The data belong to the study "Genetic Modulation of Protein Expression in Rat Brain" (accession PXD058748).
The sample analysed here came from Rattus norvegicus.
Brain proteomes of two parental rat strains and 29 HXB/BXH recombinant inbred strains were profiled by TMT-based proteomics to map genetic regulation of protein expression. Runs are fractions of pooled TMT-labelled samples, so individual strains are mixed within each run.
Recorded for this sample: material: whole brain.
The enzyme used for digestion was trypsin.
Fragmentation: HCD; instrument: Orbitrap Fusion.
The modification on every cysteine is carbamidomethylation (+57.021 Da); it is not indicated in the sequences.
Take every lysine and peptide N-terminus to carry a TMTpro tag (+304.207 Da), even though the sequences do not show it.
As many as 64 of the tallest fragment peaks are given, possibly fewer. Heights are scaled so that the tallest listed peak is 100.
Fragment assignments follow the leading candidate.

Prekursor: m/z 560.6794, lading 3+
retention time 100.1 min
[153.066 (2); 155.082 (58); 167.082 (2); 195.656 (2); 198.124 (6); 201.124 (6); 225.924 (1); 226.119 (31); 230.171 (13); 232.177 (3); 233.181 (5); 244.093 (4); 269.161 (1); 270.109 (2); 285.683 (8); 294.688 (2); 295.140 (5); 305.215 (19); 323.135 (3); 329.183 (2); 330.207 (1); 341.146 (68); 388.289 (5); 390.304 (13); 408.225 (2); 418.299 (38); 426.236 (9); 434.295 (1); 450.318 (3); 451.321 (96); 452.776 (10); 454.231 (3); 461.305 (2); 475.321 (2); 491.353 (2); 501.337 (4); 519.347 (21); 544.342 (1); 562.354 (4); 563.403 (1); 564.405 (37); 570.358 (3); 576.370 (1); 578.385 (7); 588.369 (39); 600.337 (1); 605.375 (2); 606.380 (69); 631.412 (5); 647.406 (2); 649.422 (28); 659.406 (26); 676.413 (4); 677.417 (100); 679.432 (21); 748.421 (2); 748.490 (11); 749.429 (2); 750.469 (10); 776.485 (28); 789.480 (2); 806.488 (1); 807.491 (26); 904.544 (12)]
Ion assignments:
y1: 451.321
y2: 564.405
y3: 679.432
y4: 750.469
y5: 807.491
y6: 904.544
y6^2: 452.776
b1: 418.299
b2: 519.347
b3: 606.380
b4: 677.417
b5: 776.485
y1-NH3: 434.295
y5-H2O: 789.480
b2-H2O: 501.337
b3-H2O: 588.369
b4-H2O: 659.406
a1: 390.304
a2: 491.353
a3: 578.385
a4: 649.422
a5: 748.490
internal PG: 155.082
internal PGA: 226.119
internal GAD: 244.093
internal PGAD: 341.146
internal PGADI: 454.231
intact tag: 305.215
Match: LTSAVPGADIK
Match confidence: confident
Elemental formula: C63[13C]14H132N14[15N]4O22
Error: +2.9 ppm
Intensity explained: 87%
From protein: IQ motif and SEC7 domain-containing protein 1 (Iqsec1, A0A0G2JUG7)